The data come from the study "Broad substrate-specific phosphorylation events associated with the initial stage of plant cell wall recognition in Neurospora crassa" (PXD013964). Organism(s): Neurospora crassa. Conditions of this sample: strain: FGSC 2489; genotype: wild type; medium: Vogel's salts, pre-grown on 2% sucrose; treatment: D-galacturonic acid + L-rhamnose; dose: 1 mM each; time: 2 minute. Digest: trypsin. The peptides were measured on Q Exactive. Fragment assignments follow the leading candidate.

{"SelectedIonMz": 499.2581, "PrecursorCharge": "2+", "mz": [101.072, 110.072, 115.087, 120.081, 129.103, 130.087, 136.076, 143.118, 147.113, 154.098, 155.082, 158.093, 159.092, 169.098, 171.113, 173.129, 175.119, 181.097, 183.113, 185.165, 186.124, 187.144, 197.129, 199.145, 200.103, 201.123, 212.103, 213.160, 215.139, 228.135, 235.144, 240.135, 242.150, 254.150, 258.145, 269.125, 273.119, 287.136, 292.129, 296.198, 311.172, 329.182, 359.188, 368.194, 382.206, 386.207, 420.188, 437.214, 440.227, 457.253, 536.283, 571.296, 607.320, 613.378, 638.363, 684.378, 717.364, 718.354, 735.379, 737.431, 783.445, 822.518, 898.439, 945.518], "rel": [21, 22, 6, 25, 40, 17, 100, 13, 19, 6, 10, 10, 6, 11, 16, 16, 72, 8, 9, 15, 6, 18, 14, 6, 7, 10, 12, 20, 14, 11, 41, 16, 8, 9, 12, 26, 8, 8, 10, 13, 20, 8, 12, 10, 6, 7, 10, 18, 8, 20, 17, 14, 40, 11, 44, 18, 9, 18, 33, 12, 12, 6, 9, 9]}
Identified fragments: {"y1": 175.119, "y3": 437.214, "y4": 536.283, "y5": 607.320, "y6": 735.379, "y6++": 368.194, "y7": 898.439, "y1-NH3": 158.093, "y2-NH3": 273.119, "y3-NH3": 420.188, "y6-H2O": 717.364, "y6-NH3": 718.354, "y6-H2O++": 359.188, "a2": 235.144, "imm(Q)": 101.072, "imm(F)": 120.081, "imm(Y)": 136.076}
Peptide: VYQAVFDR
Confidence in the match: 99%
Alternatives: none
PTMs: none
Monoisotopic mass: 996.5029 Da
Backbone bonds with an ion: 6 of 7
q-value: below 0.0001
Observed mass: 996.502 Da